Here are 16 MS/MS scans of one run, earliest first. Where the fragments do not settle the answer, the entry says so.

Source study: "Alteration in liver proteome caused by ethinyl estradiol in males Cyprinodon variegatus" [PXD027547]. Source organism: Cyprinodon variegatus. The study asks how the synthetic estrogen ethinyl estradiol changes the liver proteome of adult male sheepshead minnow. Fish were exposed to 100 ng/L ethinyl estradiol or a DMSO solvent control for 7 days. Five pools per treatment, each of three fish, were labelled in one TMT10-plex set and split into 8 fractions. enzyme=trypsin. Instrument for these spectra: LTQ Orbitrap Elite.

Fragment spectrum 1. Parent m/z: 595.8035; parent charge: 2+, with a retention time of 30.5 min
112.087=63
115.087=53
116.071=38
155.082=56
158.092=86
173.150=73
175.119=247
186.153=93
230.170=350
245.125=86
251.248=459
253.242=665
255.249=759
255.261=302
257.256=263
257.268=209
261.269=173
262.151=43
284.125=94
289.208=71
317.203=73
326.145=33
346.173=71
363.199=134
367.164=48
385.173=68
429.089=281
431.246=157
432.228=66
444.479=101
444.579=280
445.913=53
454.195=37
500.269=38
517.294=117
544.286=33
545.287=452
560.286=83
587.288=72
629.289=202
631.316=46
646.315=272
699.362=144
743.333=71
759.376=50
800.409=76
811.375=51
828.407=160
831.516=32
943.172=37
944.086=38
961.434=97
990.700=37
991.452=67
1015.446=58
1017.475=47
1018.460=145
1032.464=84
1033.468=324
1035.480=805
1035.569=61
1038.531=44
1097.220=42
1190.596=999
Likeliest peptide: [+229.1629]-SNNPGETSR
Probability: 95%
PTMs: a TMT 6/10/11-plex tag on the N-terminus | Bond coverage: 7 of 8 | Organism: Cyprinodon variegatus
Fragment assignments:
  112.087 imm. R-NH3
  158.092 y1-NH3
  175.119 y1
  230.170 tag ion
  245.125 y2-NH3
  262.151 y2
  284.125 internal-PGE
  289.208 a1
  317.203 b1
  326.145 internal-NNP
  346.173 y3-NH3
  363.199 y3
  385.173 internal-PGET
  431.246 b2
  517.294 a3
  545.287 b3
  587.288 parent-NH3++
  629.289 y6-NH3
  646.315 y6
  699.362 b5
  743.333 y7-NH3
  800.409 a6
  811.375 b6-NH3
  828.407 b6
  1190.596 parent

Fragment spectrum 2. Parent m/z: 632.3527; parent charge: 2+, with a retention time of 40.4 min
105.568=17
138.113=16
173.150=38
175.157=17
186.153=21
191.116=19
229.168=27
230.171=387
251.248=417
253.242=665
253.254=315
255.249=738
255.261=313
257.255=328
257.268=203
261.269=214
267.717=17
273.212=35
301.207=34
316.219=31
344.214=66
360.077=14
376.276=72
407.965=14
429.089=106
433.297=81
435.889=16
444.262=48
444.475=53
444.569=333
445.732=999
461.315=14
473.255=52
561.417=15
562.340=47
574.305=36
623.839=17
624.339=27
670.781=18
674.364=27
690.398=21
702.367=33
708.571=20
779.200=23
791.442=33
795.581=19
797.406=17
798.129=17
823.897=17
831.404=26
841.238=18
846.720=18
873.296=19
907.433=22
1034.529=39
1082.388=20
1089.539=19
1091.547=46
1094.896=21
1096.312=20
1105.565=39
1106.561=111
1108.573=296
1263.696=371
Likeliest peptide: [+229.1629]-NETQEGK[+229.1629]
Probability: 85%
Alternatives: something unlisted - 15%
PTMs: a TMT 6/10/11-plex tag on the N-terminus and a TMT 6/10/11-plex tag on K7 | Bond coverage: 6 of 6 | Organism: Cyprinodon variegatus
Fragment assignments:
  230.171 tag ion
  316.219 a1
  344.214 b1
  376.276 y1
  433.297 y2
  473.255 b2
  562.340 y3
  574.305 b3
  623.839 parent-NH3++
  674.364 a4
  690.398 y4
  702.367 b4
  791.442 y5
  831.404 b5
  1263.696 parent

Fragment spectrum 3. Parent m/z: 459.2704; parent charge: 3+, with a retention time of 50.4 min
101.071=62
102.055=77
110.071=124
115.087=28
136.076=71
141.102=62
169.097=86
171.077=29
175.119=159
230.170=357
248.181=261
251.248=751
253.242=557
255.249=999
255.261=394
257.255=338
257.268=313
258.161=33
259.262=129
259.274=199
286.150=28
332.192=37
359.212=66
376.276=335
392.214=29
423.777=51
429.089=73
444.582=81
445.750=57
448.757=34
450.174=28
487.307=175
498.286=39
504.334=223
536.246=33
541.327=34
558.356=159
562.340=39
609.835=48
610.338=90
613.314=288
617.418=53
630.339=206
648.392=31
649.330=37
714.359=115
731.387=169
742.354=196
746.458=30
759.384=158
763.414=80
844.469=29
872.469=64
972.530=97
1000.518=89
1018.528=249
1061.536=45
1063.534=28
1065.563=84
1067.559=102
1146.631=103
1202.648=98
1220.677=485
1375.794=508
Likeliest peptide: [+229.1629]-ERDELQK[+229.1629]
Probability: 90%
PTMs: a TMT 6/10/11-plex tag on the N-terminus and a TMT 6/10/11-plex tag on K7 | Bond coverage: 6 of 6 | Organism: Cyprinodon variegatus
Fragment assignments:
  101.071 imm. Q
  102.055 imm. E
  230.170 tag ion
  258.161 b2++
  359.212 b1
  376.276 y1
  487.307 y2-NH3
  498.286 b2-NH3
  504.334 y2
  613.314 b3-NH3
  617.418 y3
  630.339 b3
  731.387 a4
  742.354 b4-NH3
  746.458 y4
  759.384 b4
  844.469 y5-NH3
  872.469 b5
  972.530 a6
  1000.518 b6
  1375.794 parent

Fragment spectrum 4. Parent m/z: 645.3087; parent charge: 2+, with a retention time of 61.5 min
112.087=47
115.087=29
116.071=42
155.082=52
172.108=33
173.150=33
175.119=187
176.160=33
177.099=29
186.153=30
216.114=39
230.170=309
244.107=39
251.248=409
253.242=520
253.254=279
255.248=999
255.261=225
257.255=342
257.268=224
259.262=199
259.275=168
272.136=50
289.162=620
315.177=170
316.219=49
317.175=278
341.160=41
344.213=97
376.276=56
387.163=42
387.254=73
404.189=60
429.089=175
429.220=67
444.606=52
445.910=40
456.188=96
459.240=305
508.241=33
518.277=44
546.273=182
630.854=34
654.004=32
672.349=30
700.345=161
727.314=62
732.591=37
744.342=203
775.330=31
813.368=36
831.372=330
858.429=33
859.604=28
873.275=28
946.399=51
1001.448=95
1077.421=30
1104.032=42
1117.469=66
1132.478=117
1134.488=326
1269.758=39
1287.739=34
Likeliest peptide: [+229.1629]-NDSPGWDGGR
Probability: 95%
PTMs: a TMT 6/10/11-plex tag on the N-terminus | Bond coverage: 7 of 9 | Organism: Cyprinodon variegatus
Fragment assignments:
  112.087 imm. R-NH3
  175.119 y1
  230.170 tag ion
  272.136 y3-NH3
  289.162 y3
  316.219 a1
  341.160 internal-PGW
  344.213 b1
  387.163 y4-NH3
  404.189 y4
  456.188 internal-PGWD
  459.240 b2
  518.277 a3
  546.273 b3
  672.349 a5
  700.345 b5
  727.314 y7-NH3
  744.342 y7
  813.368 y8-H2O
  831.372 y8
  946.399 y9
  1001.448 b7

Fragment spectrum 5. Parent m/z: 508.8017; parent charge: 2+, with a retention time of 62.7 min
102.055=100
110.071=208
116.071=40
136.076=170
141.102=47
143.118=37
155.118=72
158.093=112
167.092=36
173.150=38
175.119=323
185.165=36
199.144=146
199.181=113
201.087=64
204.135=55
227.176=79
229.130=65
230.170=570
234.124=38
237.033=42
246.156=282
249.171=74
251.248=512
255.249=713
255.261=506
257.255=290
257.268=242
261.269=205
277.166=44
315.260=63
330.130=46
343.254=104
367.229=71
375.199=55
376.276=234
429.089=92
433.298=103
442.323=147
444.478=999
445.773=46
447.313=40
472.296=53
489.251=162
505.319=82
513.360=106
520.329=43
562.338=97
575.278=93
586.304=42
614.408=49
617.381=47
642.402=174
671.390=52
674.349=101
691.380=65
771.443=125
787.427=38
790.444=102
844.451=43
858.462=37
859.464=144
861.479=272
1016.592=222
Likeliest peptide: [+229.1629]-LVAEEAR
Probability: 85%
Alternatives: something unlisted - 15%
PTMs: a TMT 6/10/11-plex tag on the N-terminus | Bond coverage: 6 of 6 | Organism: Cyprinodon variegatus
Fragment assignments:
  102.055 imm. E
  158.093 y1-NH3
  175.119 y1
  229.130 y2-NH3
  230.170 tag ion
  246.156 y2
  315.260 a1
  343.254 b1
  375.199 y3
  442.323 b2
  513.360 b3
  575.278 y5
  614.408 a4
  642.402 b4
  674.349 y6
  771.443 b5
  1016.592 parent

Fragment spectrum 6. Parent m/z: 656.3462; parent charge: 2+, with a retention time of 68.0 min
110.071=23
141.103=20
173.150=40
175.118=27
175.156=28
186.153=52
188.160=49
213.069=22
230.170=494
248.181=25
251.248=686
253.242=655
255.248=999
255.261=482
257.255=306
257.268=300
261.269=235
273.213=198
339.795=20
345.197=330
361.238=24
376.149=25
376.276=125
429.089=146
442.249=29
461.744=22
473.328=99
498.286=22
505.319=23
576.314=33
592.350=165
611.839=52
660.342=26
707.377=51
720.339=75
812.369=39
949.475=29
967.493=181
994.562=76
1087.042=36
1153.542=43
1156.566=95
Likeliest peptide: [+229.1629]-DPYDSEK[+229.1629]
Probability: 90%
PTMs: a TMT 6/10/11-plex tag on the N-terminus and a TMT 6/10/11-plex tag on K7 | Bond coverage: 6 of 6 | Organism: Cyprinodon variegatus
Fragment assignments:
  230.170 tag ion
  345.197 b1
  376.276 y1
  442.249 b2
  505.319 y2
  592.350 y3
  707.377 y4
  720.339 b4
  949.475 y6-H2O
  967.493 y6

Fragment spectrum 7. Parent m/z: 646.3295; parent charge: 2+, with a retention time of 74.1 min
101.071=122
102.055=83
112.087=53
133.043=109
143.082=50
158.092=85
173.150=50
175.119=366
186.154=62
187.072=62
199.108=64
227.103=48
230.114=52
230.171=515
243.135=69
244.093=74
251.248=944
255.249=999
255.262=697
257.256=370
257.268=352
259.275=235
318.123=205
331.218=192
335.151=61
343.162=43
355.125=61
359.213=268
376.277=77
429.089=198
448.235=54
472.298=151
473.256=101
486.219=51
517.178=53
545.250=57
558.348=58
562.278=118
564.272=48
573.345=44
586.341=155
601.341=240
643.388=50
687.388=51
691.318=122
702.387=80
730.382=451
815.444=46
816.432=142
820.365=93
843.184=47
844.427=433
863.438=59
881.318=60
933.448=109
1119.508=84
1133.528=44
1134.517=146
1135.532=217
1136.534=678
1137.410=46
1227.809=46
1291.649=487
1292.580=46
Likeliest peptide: [+229.1629]-ELEENIC[+57.0215]R
Probability: 98%
PTMs: a TMT 6/10/11-plex tag on the N-terminus and carbamidomethylation on C7 | Bond coverage: 7 of 7 | Organism: Cyprinodon variegatus
Fragment assignments:
  102.055 imm. E
  112.087 imm. R-NH3
  133.043 imm. C(cam)
  158.092 y1-NH3
  175.119 y1
  230.171 tag ion
  318.123 y2-NH3
  331.218 a1
  335.151 y2
  359.213 b1
  448.235 y3
  472.298 b2
  486.219 internal-LEEN
  545.250 y4-NH3
  562.278 y4
  573.345 a3
  601.341 b3
  691.318 y5
  702.387 a4
  730.382 b4
  816.432 a5
  820.365 y6
  844.427 b5
  933.448 y7
  1291.649 parent

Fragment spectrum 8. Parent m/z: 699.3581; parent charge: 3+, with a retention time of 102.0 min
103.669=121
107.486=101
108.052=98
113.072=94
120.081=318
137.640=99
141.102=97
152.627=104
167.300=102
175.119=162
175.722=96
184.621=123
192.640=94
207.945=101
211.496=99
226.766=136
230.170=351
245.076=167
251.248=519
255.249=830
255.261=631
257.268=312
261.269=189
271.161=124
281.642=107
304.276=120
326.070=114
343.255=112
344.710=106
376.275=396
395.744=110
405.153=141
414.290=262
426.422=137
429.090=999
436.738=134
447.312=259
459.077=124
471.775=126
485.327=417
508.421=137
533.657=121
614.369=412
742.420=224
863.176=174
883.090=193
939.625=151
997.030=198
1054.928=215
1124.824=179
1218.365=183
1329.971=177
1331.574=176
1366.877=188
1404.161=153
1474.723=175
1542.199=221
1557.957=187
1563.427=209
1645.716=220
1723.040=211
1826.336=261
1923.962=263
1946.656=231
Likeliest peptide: [+229.1629]-LAAEQQSADEDDFAK[+229.1629]
Probability: 90%
PTMs: a TMT 6/10/11-plex tag on the N-terminus and a TMT 6/10/11-plex tag on K15 | Bond coverage: 7 of 14 | Organism: Cyprinodon variegatus
Fragment assignments:
  120.081 imm. F
  230.170 tag ion
  343.255 b1
  376.275 y1
  414.290 b2
  447.312 y2
  485.327 b3
  614.369 b4
  742.420 b5

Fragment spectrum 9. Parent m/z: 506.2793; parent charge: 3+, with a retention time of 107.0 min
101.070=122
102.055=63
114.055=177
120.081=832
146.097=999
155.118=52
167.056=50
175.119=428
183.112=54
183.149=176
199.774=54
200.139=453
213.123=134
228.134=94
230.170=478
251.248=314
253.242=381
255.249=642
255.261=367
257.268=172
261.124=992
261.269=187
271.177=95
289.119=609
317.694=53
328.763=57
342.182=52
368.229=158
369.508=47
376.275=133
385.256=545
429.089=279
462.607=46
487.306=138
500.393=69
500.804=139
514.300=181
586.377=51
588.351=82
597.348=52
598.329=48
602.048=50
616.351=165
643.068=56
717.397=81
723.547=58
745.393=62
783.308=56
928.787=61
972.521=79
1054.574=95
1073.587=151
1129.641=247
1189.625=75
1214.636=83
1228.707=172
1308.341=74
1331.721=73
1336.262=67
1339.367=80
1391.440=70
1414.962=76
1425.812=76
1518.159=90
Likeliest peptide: none found

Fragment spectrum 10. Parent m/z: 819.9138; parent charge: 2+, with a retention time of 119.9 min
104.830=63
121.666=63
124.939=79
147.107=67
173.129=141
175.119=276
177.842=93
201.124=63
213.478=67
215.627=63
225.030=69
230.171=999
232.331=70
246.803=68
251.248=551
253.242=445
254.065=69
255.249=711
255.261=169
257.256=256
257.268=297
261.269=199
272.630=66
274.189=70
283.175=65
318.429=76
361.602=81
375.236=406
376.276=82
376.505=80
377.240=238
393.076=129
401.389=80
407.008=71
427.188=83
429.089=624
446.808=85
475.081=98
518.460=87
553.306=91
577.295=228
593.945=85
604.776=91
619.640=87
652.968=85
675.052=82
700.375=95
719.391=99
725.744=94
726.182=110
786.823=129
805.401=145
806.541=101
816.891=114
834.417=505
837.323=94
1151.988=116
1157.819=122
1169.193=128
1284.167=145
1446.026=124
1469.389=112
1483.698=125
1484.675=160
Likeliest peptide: [+229.1629]-FLGGDDLDSDTVR
Probability: 95%
PTMs: a TMT 6/10/11-plex tag on the N-terminus | Bond coverage: 7 of 12
Fragment assignments:
  175.119 y1
  230.171 tag ion
  274.189 y2
  375.236 y3
  377.240 b1
  577.295 y5
  719.391 b5
  805.401 y7
  834.417 b6

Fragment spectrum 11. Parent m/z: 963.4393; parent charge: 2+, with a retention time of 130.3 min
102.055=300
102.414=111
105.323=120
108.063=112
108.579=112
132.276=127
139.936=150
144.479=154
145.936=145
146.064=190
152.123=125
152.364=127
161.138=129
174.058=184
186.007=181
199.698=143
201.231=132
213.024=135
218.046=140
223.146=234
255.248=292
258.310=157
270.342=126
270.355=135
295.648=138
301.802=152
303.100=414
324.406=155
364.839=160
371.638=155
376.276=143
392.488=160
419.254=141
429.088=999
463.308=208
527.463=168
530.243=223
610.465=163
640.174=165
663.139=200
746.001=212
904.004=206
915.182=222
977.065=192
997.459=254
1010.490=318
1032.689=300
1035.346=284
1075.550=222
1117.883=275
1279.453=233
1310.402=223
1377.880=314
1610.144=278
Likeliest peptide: [+42.0106]-MEVDGVDQMETGESK[+229.1629]
Probability: 80%
Alternatives: something unlisted - 20%
Fragment assignments:
  102.055 imm. E
  146.064 a1
  174.058 b1
  303.100 b2
  376.276 y1
  463.308 y2

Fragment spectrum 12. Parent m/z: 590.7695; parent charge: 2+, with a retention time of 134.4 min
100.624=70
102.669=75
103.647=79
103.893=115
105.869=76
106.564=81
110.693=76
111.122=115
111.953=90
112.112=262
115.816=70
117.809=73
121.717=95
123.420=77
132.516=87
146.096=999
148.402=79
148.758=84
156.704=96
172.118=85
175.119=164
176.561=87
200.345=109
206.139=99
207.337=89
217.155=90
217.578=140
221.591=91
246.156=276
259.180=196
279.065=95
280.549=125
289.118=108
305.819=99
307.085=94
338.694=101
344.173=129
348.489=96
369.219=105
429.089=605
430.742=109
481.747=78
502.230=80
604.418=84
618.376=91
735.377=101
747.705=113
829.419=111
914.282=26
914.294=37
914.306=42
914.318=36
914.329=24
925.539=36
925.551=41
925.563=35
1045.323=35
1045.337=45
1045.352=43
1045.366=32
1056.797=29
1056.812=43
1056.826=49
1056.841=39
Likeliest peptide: no reliable match

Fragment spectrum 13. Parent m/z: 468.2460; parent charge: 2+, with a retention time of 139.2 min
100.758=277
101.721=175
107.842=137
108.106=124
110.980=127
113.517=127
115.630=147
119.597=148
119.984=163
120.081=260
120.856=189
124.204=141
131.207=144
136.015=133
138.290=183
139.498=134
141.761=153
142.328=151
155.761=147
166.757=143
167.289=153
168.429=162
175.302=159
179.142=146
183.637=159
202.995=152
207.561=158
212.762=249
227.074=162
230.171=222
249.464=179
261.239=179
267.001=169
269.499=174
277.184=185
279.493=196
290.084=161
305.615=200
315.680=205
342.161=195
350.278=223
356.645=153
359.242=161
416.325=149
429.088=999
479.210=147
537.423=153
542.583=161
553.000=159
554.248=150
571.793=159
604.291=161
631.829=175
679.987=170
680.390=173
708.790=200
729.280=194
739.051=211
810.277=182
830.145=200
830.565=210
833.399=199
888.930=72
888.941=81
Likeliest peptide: no confident match

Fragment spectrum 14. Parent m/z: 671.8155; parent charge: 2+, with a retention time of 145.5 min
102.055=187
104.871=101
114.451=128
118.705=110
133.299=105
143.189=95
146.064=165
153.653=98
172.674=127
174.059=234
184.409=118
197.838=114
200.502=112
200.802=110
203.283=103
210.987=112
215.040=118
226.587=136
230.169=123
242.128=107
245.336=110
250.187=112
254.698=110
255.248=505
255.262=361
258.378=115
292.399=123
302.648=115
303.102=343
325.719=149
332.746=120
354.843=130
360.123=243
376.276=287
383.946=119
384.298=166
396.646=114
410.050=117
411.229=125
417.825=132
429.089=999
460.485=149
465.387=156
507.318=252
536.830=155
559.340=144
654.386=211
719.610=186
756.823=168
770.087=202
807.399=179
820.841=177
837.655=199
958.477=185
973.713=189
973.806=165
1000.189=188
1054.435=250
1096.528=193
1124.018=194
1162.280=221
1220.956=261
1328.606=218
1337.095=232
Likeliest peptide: [+42.0106]-MEGAEEFMK[+229.1629]
Probability: 75%
Alternatives: something unlisted - 25%
Fragment assignments:
  102.055 imm. E
  146.064 a1
  174.059 b1
  230.169 tag ion
  303.102 b2
  360.123 b3
  376.276 y1
  507.318 y2
  654.386 y3

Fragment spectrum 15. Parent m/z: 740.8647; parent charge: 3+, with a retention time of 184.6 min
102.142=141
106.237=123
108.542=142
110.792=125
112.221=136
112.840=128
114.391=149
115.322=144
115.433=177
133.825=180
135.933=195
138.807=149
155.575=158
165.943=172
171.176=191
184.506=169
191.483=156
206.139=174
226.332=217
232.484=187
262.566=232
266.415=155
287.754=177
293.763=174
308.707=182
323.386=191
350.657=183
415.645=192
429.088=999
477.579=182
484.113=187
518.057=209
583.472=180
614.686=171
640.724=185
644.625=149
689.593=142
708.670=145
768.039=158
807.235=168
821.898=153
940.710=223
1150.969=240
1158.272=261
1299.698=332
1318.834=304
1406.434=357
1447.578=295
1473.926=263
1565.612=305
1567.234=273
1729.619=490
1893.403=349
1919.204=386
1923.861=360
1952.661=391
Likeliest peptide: no confident match

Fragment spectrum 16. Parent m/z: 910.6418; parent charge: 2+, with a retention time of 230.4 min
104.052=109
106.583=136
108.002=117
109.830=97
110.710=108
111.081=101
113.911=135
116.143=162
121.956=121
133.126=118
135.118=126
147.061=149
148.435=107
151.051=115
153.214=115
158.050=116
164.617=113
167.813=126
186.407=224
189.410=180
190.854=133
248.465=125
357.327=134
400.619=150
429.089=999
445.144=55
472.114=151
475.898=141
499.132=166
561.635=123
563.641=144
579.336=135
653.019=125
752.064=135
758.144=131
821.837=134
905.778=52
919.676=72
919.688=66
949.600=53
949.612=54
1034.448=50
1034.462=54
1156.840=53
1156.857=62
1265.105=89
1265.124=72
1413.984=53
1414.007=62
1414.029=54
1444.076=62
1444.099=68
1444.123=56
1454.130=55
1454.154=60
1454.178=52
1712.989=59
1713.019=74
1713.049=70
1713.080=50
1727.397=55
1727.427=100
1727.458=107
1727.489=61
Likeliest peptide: no confident match